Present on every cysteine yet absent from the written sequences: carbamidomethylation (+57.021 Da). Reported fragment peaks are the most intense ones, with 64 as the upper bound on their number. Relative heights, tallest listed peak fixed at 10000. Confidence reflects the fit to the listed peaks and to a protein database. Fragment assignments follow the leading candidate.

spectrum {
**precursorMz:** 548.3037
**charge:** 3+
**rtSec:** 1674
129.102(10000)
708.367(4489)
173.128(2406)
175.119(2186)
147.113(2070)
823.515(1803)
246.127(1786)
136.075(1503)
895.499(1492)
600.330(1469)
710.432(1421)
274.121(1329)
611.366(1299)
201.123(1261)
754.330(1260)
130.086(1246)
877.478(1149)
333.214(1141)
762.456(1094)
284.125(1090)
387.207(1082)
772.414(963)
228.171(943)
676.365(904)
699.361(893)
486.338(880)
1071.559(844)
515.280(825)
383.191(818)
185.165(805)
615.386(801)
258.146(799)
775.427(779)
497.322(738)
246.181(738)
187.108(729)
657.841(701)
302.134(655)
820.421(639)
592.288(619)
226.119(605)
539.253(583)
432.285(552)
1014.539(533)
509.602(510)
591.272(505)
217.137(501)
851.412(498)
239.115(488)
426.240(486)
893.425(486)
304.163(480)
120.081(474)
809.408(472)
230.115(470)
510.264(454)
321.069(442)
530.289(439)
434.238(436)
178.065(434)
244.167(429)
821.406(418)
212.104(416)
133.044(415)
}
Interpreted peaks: {"y1 +R": 175.119, "y4 +VIV": 486.338, "y5 +E": 615.386, "y6 +F": 762.456, "y7 +D": 877.478, "y8 +H": 1014.539, "y9 +G": 1071.559, "y10++ +K": 600.330, "y11++ +D": 657.841, "y12++ +T": 708.367, "y13++ +K": 772.414, "y13+++": 515.280, "b2 +VK": 228.171, "y12-H2O++": 699.361, "imm F": 120.081}
Candidates, best first: {"VKTDKGHDFEVIVR": "99%"}
Formula: C73H119N21O22 | Precursor mass error: +3.3 ppm | Explained intensity: 26% | Bonds covered: 11 of 13 | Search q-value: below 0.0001 | Protein: Cytoplasmic aconitate hydratase (A0A7M7TAC9) | Protein's organism: Nasonia vitripennis

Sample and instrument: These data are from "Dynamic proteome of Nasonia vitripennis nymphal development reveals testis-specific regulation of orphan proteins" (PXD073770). Source organism: Nasonia vitripennis. The protein sample was treated with trypsin for digestion. Analysis was carried out on Q Exactive HF.